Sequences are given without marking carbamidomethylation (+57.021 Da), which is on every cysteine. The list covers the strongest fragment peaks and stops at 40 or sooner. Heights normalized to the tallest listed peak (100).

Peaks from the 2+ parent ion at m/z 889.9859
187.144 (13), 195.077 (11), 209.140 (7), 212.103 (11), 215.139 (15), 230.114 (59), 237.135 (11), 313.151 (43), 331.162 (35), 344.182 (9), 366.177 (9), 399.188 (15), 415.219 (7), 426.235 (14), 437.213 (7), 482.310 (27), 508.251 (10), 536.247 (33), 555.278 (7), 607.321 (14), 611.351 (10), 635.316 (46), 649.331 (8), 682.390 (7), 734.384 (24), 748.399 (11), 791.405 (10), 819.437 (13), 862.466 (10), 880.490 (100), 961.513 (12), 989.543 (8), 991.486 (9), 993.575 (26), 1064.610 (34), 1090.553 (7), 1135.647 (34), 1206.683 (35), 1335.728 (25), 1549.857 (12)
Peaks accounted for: 482.310 -> y4, 611.351 -> y5, 682.390 -> y6, 880.490 -> y8, 993.575 -> y9, 1064.610 -> y10, 1135.647 -> y11, 1206.683 -> y12, 1335.728 -> y13, 1549.857 -> y15, 230.114 -> b2, 331.162 -> b3, 212.103 -> b2-H2O, 313.151 -> b3-H2O, 426.235 -> b4-H2O, 555.278 -> b5-H2O, 187.144 -> internal TL-CO, 209.140 -> internal HV-CO, 215.139 -> internal TL, 237.135 -> internal HV, 344.182 -> internal TLE, 366.177 -> internal EHV, 399.188 -> internal PTAE, 415.219 -> internal TLEA, 437.213 -> internal AEHV, 536.247 -> internal PTAEH, 635.316 -> internal PTAEHV
Best match: TQTLEAAALPTAEHVVK, 99%
Theoretical neutral mass: 1777.9574 Da | Error: -0.1 ppm | Explained intensity: 82% | Backbone bonds with an ion: 11 of 16 | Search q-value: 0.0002 | Protein's organism: Caenorhabditis elegans

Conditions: Organism of origin: Caenorhabditis elegans. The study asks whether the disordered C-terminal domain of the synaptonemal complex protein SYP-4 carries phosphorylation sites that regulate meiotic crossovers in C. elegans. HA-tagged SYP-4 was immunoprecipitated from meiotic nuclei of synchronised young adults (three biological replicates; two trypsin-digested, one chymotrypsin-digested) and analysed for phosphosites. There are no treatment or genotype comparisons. Sample conditions: strain: syp-4::ha(ie29); gfp::cosa-1(meIs8); genotype: HA-tagged SYP-4, GFP-tagged COSA-1; material: meiotic nuclei from germline; time: young adult (48 hours after L1); medium: peptone-enriched nematode growth medium with E. coli OP50; treatment: bait: anti-HA antibody (SYP-4::HA); extract: anti-HA immunoprecipitation, in-gel digestion. Digested with chymotrypsin.